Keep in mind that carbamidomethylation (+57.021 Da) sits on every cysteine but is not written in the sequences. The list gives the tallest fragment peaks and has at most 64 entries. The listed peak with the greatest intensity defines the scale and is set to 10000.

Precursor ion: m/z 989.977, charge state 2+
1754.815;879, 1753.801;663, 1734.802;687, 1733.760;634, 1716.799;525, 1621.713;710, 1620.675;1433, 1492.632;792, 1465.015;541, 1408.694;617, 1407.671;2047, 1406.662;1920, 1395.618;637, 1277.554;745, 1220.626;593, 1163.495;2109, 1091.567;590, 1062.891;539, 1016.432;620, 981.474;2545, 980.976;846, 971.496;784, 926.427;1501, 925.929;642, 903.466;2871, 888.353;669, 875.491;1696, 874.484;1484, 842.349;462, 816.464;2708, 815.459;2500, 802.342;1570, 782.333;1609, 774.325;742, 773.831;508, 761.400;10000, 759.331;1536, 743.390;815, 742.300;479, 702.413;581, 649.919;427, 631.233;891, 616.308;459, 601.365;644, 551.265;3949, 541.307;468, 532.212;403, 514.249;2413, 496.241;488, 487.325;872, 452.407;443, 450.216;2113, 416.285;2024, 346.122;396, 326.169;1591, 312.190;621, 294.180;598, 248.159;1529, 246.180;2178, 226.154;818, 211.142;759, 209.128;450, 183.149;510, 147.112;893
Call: KPGMTEDEQFNTNAGIVK, probability 0.99
Chemical formula: C84H135N23O30S; Calculated monoisotopic mass: 1977.9466 Da; Bond coverage: 13 of 17; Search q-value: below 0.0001; Taxon: Mytilus edulis; Precursor neutral mass: 1977.939 Da; Order not fixed by the main ion series: G3-D7
Ion assignments: 147.11 = y1, 209.13 = b2-17, 226.15 = b2, 246.18 = y2, 346.12 = internal TED, 416.29 = y4, 487.33 = y5, 601.37 = y6, 631.23 = internal PGMTED, 702.41 = y7, 742.30 = b7-17, 759.33 = b7, 773.83 = b14-17^2+, 782.33 = b14^2+, 802.34 = b15-17^2+, 816.46 = y8, 925.93 = y17^2+, 980.98 = parent-18^2+, 981.47 = parent-17^2+, 1016.43 = b9, 1091.57 = y10, 1163.50 = b10, 1220.63 = y11, 1277.55 = b11, 1492.63 = b13, 1620.68 = b15, 1733.76 = b16, 1753.80 = y16, 1754.82 = y16 isotope

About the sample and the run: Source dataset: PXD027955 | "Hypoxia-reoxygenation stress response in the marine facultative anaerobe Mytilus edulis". The specimen is from Mytilus edulis. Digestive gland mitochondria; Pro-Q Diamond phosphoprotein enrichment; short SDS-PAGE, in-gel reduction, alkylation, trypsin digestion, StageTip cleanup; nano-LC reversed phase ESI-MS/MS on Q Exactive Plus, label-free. Sample details: material: digestive gland mitochondria; extract: phosphoprotein enrichment; treatment: hypoxia-reoxygenation (10 min anoxia, 15 min reoxygenation). Digestion was done with trypsin.